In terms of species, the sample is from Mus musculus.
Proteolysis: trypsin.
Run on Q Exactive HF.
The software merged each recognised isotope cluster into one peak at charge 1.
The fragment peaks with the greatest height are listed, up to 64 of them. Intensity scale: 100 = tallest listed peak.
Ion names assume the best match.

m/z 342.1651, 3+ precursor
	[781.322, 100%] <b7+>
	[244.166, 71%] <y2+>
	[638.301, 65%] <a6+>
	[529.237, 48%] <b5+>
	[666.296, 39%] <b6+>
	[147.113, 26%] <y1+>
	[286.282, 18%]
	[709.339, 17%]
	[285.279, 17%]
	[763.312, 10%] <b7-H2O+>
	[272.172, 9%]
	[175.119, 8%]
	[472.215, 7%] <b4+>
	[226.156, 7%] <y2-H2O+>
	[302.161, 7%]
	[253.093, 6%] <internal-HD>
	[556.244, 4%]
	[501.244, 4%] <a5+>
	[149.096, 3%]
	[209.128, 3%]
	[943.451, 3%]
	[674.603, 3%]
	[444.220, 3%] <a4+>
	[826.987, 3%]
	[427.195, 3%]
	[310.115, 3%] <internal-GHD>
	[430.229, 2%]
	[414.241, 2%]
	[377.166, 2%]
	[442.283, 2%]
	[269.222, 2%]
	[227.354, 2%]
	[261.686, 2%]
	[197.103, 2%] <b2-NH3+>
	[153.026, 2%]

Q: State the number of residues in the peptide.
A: 9 residues long.

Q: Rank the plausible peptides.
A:
1) RGEEGHDPK (confident)